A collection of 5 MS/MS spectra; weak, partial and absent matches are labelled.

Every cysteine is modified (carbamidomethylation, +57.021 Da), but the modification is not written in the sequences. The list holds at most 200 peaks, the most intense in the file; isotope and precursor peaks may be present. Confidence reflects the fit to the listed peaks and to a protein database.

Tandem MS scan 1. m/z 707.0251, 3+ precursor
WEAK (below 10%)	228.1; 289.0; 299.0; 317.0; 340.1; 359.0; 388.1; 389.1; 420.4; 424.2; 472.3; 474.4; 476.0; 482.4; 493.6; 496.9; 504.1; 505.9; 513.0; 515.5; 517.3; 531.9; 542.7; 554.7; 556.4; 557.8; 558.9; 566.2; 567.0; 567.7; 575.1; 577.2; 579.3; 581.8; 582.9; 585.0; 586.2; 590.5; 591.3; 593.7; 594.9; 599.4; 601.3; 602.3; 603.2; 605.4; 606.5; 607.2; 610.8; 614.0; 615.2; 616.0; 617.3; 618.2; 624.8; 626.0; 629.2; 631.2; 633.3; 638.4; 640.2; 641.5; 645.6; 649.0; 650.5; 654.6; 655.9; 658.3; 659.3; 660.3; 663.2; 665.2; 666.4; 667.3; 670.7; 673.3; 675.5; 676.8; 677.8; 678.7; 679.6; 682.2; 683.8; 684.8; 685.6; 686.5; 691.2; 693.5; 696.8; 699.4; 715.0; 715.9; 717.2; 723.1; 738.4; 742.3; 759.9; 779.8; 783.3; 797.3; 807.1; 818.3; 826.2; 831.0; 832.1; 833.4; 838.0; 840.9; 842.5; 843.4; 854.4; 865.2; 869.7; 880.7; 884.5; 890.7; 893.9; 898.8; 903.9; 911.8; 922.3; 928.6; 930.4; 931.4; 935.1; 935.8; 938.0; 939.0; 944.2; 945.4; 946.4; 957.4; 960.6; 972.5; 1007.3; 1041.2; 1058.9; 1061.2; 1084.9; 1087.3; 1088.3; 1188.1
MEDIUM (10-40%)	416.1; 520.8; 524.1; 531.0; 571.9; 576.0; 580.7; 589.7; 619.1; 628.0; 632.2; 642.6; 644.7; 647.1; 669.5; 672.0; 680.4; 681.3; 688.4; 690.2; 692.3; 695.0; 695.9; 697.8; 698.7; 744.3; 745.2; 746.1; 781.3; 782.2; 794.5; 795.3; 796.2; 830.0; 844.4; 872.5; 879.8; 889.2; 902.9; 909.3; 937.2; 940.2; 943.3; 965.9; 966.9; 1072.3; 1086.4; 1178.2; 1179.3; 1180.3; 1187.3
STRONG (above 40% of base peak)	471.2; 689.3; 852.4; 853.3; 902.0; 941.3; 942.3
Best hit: unassigned
Observed mass: 2118.053 Da

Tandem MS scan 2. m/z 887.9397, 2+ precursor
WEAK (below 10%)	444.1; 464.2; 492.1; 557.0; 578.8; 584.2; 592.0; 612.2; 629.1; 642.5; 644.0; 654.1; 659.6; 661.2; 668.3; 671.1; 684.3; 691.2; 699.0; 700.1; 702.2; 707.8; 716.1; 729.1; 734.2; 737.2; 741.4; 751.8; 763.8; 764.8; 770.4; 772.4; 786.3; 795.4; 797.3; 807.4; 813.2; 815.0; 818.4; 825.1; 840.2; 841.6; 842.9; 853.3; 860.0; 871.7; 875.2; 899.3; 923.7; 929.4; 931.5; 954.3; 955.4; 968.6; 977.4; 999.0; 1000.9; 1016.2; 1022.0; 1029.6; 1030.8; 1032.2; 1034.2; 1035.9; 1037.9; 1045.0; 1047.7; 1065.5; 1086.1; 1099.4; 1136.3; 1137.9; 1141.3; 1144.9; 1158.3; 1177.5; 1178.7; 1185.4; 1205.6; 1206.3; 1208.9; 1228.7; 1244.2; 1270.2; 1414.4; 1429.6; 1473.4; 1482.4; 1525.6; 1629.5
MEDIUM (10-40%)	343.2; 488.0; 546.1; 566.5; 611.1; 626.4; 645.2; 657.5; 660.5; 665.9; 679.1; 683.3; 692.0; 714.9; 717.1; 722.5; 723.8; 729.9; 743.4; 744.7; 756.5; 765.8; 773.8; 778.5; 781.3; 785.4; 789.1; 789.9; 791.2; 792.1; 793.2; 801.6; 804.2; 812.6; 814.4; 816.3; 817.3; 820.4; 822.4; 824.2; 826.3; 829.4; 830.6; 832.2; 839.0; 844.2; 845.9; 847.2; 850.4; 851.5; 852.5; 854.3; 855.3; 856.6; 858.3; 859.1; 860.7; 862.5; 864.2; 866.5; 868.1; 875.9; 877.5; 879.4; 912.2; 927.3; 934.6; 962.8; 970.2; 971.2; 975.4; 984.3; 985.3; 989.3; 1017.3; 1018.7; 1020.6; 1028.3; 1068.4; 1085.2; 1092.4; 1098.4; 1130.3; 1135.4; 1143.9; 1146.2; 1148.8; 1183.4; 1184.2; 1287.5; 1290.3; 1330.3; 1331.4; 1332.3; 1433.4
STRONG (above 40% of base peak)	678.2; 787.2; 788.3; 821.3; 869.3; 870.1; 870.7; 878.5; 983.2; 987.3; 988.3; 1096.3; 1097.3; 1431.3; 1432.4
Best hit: GIDRDTEPVLSM(ox)TPLN isolated at M+1 (very high)
PTMs: oxidation on M12; Cleavages seen: 8 of 15; Observed mass: 1773.865 Da (M+1 peak); Order not fixed by the main ion series: G1-D5, T6-E7, P8-V9, P14-L15
Peaks accounted for: 444.1 [y4], 557.0 [b5], 678.2 [y6], 679.1 [y6 13C], 787.2 [b7], 788.3 [b7 13C], 791.2 [y7], 792.1 [y7 13C], 821.3 [b15(2+)], 878.5 [p-H2O(2+)], 983.2 [b9], 984.3 [b9 13C], 987.3 [y9], 988.3 [y9 13C], 1096.3 [b10], 1097.3 [b10 13C], 1183.4 [b11], 1330.3 [b12], 1331.4 [b12 13C], 1414.4 [b13-NH3], 1431.3 [b13], 1432.4 [b13 13C]

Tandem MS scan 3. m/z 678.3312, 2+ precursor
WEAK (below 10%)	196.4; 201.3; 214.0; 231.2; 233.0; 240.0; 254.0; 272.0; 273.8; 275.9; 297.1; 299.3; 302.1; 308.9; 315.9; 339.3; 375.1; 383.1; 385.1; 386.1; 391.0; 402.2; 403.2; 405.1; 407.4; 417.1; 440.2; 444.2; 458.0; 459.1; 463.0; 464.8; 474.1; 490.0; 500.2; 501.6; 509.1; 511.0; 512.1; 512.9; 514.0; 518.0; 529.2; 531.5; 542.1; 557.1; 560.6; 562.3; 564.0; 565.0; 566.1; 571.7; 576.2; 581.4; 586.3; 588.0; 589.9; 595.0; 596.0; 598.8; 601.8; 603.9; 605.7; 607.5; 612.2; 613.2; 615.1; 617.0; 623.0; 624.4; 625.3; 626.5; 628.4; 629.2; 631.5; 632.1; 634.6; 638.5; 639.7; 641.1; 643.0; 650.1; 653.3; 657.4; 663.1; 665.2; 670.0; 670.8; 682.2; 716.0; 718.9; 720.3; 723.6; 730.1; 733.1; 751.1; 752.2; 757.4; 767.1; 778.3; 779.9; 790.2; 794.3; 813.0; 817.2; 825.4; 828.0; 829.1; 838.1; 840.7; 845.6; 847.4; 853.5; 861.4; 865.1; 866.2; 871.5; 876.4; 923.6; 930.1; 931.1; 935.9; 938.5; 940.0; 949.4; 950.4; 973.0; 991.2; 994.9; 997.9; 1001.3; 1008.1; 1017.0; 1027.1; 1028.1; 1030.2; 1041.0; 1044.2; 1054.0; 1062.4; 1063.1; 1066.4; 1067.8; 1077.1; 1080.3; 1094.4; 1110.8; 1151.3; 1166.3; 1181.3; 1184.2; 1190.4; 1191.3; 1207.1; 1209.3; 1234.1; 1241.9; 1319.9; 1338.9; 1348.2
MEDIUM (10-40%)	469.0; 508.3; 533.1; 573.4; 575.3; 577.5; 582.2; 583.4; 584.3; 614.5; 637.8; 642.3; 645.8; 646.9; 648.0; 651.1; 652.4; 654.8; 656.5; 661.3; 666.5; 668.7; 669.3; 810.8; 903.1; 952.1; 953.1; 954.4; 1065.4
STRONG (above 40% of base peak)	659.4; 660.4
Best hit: STTISNDGATIM(ox)K isolated at M+1 (very high)
PTMs: oxidation on M12; Cleavages seen: 3 of 12; Protein: T-complex protein 1 subunit eta (KP509_05G016500, A0A8T2ULQ3); Residues: 57-69; Organism: Ceratopteris richardii; Observed mass: 1354.648 Da (M+1 peak); Order not fixed by the main ion series: S1-T3, S5-A9, T10-K13
Peaks accounted for: 272.0 [b3-H2O], 375.1 [a4], 385.1 [b4-H2O], 403.2 [b4], 508.3 [y4], 533.1 [y10(2+)], 562.3 [y5-NH3], 668.7 [p-H2O(2+)], 952.1 [y9], 1065.4 [y10], 1066.4 [y10 13C]

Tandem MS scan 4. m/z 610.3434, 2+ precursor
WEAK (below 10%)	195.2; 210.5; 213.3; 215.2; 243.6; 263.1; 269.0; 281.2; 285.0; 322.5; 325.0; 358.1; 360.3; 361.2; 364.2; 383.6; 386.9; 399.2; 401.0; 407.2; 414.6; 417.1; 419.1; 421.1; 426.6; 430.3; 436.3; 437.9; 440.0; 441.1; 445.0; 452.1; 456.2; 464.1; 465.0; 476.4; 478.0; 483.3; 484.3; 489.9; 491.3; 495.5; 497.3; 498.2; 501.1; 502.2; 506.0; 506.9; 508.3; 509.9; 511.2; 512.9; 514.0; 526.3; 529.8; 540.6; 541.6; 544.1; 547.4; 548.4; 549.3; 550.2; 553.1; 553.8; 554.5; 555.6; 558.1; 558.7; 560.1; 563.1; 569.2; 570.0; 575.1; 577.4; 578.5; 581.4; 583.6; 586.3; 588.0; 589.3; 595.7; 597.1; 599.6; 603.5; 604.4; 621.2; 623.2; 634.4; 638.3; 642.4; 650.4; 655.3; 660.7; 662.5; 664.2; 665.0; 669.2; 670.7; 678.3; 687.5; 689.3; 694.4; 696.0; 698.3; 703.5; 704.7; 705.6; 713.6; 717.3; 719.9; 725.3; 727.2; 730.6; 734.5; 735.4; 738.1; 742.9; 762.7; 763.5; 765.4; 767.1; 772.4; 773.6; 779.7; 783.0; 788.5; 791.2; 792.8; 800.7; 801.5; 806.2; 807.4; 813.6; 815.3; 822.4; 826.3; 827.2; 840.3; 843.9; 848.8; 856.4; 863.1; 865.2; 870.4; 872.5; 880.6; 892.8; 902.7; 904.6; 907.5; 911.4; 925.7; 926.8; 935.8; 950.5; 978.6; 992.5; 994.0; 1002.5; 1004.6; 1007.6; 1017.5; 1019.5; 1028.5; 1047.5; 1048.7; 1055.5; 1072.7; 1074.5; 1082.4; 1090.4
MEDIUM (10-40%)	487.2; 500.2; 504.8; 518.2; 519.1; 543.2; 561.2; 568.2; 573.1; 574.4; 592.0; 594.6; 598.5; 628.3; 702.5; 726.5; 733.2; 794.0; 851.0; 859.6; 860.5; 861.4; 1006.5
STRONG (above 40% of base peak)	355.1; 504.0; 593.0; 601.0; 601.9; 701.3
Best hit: VLM(ox)SAPLSSGLK isolated at M+1 (very high)
PTMs: oxidation on M3; Cleavages seen: 6 of 11; Protein: KOW domain-containing protein (KP509_25G058400, A0A8T2RTE7); Residues: 28-39; Organism: Ceratopteris richardii; Observed mass: 1218.672 Da (M+1 peak); Order not fixed by the main ion series: V1-L2, P6-L7, S9-K12
Peaks accounted for: 491.3 [y5], 500.2 [b5-H2O], 501.1 [b5-H2O 13C], 504.0 [y10(2+)], 518.2 [b5], 586.3 [y6-H2O], 601.0 [p-H2O(2+)], 701.3 [y7], 702.5 [y7 13C], 772.4 [y8], 815.3 [b8], 859.6 [y9], 860.5 [y9 13C], 1006.5 [y10], 1007.6 [y10 13C]

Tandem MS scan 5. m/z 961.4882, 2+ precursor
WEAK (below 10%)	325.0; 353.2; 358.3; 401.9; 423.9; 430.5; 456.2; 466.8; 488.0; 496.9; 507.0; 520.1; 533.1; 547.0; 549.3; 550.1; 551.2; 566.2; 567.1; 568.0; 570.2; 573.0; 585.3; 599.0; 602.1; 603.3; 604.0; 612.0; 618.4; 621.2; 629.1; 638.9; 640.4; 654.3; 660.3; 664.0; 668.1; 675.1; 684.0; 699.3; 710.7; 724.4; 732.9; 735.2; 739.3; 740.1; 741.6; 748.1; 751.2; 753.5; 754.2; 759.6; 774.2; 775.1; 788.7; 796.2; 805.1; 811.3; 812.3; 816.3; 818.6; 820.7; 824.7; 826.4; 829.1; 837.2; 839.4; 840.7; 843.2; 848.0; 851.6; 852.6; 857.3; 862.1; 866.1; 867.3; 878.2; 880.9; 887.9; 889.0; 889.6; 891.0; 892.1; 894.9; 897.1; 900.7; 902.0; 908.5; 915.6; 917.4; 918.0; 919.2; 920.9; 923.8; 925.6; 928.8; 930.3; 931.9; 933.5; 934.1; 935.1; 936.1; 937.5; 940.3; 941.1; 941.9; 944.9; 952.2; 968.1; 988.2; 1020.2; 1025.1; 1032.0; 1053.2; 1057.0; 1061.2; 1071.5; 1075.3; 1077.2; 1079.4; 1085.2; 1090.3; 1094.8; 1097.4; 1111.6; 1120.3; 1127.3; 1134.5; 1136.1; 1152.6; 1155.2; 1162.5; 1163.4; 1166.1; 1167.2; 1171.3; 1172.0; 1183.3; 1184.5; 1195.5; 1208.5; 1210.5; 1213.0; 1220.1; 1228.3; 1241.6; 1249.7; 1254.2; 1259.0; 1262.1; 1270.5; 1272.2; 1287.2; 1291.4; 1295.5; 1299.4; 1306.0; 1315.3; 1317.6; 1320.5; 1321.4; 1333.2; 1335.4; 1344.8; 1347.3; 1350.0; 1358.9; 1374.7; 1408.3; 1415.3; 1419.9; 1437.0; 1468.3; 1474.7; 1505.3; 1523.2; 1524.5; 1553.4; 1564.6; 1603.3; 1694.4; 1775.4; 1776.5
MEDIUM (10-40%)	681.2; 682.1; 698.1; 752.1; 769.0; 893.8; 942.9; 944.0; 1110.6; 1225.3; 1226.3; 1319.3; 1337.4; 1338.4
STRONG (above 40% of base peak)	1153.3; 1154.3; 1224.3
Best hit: NITANAIAPGFIASDM(ox)TAK (low)
Observed mass: 1920.962 Da
Peaks accounted for: 668.1 [y6], 681.2 [b7-NH3], 682.1 [b7-NH3 13C], 698.1 [b7], 751.2 [b8-H2O], 752.1 [b8-NH3], 769.0 [b8], 952.2 [p-H2O(2+)], 1153.3 [y11], 1154.3 [y11 13C], 1224.3 [y12], 1225.3 [y12 13C], 1337.4 [y13], 1338.4 [y13 13C]

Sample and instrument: The sample was taken from Ceratopteris richardii. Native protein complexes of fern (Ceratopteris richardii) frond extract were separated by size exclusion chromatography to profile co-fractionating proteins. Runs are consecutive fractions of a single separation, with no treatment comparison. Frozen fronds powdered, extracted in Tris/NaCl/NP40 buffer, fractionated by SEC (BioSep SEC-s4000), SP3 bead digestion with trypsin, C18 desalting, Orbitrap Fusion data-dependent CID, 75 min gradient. The proteins had been digested by trypsin. MS instrument: Orbitrap Fusion. Fragments were measured at unit resolution, so match them within 0.5 m/z.